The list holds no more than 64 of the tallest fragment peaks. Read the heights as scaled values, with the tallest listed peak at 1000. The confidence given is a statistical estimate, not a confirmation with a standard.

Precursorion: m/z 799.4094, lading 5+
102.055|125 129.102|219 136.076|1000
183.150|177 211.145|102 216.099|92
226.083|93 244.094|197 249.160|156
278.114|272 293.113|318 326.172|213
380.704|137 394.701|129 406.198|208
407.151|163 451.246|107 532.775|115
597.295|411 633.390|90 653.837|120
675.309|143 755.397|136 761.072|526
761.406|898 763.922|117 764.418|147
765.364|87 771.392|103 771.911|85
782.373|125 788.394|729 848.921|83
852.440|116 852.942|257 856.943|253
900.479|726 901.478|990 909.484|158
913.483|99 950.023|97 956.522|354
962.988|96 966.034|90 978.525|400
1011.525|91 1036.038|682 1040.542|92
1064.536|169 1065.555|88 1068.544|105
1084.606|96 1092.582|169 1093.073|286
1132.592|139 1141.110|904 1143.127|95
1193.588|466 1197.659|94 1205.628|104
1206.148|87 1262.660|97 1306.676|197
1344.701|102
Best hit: YGDKPNIIYEIYNEPLDGVSWNNTLKPYHEAVIK [99%]
Mods: none; Molecular formula: C185H274N44O55; Monoisotopic mass: 3991.9996 Da; Backbone bonds with an ion: 17 of 33; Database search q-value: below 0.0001; Source protein: Cellulase (Celly_0269, F0RH66); Position in protein: 178-211; Protein's organism: Cellulophaga lytica; Neutral mass: 3992.011 Da
Labelled peaks:
* 102.06 = Imm-E
* 129.10 = y1-18
* 136.08 = Imm-Y
* 183.15 = int PL-28
* 211.15 = int PL
* 216.10 = int NT
* 226.08 = int NE-18
* 244.09 = int NE
* 278.11 = int YN
* 293.11 = int YE
* 326.17 = int PLD
* 394.70 = b7^2
* 406.20 = int IYE
* 451.25 = b8^2
* 532.78 = b9^2
* 597.30 = b10^2
* 653.84 = b11^2
* 675.31 = b6
* 755.40 = y13-17^2
* 761.07 = y20^3
* 761.41 = y20^3 isotope
* 763.92 = y13^2
* 764.42 = y13^2 isotope
* 788.39 = b7
* 900.48 = y15^2
* 901.48 = b8
* 950.02 = y16^2
* 956.52 = y8
* 978.53 = y17^2
* 1036.04 = y18^2
* 1064.54 = b9
* 1084.61 = y9
* 1092.58 = y19^2
* 1132.59 = y20-17^2
* 1141.11 = y20^2
* 1193.59 = b10
* 1205.63 = y21^2
* 1262.66 = y22^2
* 1306.68 = b11

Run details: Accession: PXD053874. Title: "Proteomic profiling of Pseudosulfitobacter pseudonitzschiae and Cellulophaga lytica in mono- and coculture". The study covers Cellulophaga lytica and Pseudosulfitobacter pseudonitzschiae. The sample: material: cells from agar colonies; medium: RMAR agar (1.2% agar). The proteins underwent trypsin digestion. Fragmentation by HCD; spectra measured on Orbitrap Exploris 480.